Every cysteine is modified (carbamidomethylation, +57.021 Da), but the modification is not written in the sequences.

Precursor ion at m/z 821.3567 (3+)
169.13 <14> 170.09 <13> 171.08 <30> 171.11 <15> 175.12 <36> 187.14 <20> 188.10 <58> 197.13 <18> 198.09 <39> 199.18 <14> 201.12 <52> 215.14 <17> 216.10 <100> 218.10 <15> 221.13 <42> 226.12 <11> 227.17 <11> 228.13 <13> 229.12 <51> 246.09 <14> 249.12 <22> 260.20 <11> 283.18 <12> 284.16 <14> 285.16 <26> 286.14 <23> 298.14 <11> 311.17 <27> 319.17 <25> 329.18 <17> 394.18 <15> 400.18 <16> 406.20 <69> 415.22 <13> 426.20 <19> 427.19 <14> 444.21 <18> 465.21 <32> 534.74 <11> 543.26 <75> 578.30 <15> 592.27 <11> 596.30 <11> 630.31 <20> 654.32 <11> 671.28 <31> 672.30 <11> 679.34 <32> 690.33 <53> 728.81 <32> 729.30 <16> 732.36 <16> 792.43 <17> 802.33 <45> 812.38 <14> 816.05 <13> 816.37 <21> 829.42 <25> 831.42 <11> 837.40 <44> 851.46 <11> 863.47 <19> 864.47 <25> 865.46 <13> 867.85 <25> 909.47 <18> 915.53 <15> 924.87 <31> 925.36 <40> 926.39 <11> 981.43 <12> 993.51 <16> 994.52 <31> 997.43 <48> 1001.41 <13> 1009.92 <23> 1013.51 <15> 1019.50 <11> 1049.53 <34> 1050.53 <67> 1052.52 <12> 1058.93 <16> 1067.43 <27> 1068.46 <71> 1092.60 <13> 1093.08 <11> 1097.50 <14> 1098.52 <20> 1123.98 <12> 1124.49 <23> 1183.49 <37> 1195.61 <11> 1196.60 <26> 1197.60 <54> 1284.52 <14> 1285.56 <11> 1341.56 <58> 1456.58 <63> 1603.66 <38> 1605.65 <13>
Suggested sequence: NTLDGLNMFDGTDACFFHSGSR
Probability: 0.99
PTMs: only the fixed ones
Bond coverage: 18 of 21
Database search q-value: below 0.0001
Species: Nasonia vitripennis
Observed mass: 2461.048 Da
Residues the ladder does not order: N1-T2, G5-L6, G20-S21
Ion assignments: GL internal = 171.11, y1 = 175.12, TL-CO internal = 187.14, a2 = 188.10, TL-H2O internal = 197.13, b2-H2O = 198.09, LD-CO internal = 201.12, TL internal = 215.14, b2 = 216.10, NM-CO internal = 218.10, LN internal = 228.13, LD internal = 229.12, NM internal = 246.09, GLN internal = 285.16, LDG internal = 286.14, b3-H2O = 311.17, y3 = 319.17, b3 = 329.18, DGLN internal = 400.18, y4 = 406.20, b4-H2O = 426.20, b4-NH3 = 427.19, b4 = 444.21, y9²⁺ = 534.74, y5 = 543.26, b6-H2O = 596.30, y12²⁺ = 671.28, y6 = 690.33, y14²⁺ = 802.33, y7 = 837.40, y15²⁺ = 867.85, y16²⁺ = 924.87, y16²⁺+i = 925.36, y8 = 997.43, y18-NH3²⁺ = 1001.41, y18²⁺ = 1009.92, y19-NH3²⁺ = 1058.93, y19²⁺ = 1067.43, y9 = 1068.46, y20²⁺ = 1123.98, y20²⁺+i = 1124.49, y10 = 1183.49, y11 = 1284.52, y12 = 1341.56, y13 = 1456.58, y14 = 1603.66

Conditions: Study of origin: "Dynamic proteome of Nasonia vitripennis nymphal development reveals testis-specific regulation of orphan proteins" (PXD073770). Source species: Nasonia vitripennis. Proteolysis was carried out with trypsin. Spectra were acquired on Q Exactive HF.